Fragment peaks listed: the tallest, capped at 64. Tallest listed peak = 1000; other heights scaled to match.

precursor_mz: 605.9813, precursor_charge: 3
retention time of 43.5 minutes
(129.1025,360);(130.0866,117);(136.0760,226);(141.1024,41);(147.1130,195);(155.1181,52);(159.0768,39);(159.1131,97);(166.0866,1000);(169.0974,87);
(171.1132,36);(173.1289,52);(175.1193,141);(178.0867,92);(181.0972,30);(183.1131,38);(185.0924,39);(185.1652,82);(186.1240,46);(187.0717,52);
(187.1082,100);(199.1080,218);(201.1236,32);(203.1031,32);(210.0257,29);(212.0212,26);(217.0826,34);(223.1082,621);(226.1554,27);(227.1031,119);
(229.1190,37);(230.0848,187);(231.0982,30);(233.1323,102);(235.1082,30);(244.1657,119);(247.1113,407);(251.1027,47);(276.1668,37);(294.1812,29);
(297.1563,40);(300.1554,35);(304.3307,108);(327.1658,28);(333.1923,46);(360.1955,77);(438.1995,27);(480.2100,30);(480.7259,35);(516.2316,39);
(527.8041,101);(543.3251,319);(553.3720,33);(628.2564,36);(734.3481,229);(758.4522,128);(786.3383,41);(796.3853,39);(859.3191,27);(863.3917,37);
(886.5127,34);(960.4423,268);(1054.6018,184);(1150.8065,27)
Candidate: VM(ox)LGETDPAQSKPGTIR
Conf.: 90%
Calculated mass: 1814.9196 Da; Precursor mass error: +1.3 ppm; Intensity explained: 22%; Cleavages seen: 7 of 16; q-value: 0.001; Observed mass: 1814.922 Da; Residues whose order the peaks leave open: V1-M2, G4-D7, P8-A9, S11-K12, P13-I16
What each peak is:
(129.1025,360) = ?;(130.0866,117) = ?;(136.0760,226) = ?;(141.1024,41) = ?;(147.1130,195) = ?;(155.1181,52) = ?;(159.0768,39) = ?;(159.1131,97) = ?;(166.0866,1000) = ?;(169.0974,87) = ?;
(171.1132,36) = ?;(173.1289,52) = ?;(175.1193,141) = y1+;(178.0867,92) = ?;(181.0972,30) = ?;(183.1131,38) = b2-CH4SO+;(185.0924,39) = ?;(185.1652,82) = ?;(186.1240,46) = y3-H2O++;(187.0717,52) = ?;
(187.1082,100) = ?;(199.1080,218) = ?;(201.1236,32) = ?;(203.1031,32) = ?;(210.0257,29) = ?;(212.0212,26) = ?;(217.0826,34) = ?;(223.1082,621) = ?;(226.1554,27) = ?;(227.1031,119) = ?;
(229.1190,37) = ?;(230.0848,187) = ?;(231.0982,30) = ?;(233.1323,102) = ?;(235.1082,30) = ?;(244.1657,119) = ?;(247.1113,407) = b2+;(251.1027,47) = ?;(276.1668,37) = ?;(294.1812,29) = ?;
(297.1563,40) = internal PAQ;(300.1554,35) = internal LGE;(304.3307,108) = ?;(327.1658,28) = ?;(333.1923,46) = ?;(360.1955,77) = b3+;(438.1995,27) = ?;(480.2100,30) = ?;(480.7259,35) = ?;(516.2316,39) = ?;
(527.8041,101) = y10++;(543.3251,319) = y5+;(553.3720,33) = ?;(628.2564,36) = ?;(734.3481,229) = ?;(758.4522,128) = y7+;(786.3383,41) = ?;(796.3853,39) = ?;(859.3191,27) = ?;(863.3917,37) = ?;
(886.5127,34) = y8+;(960.4423,268) = ?;(1054.6018,184) = y10+;(1150.8065,27) = ?

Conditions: Proteolysis was carried out with trypsin. Data were collected on Q Exactive.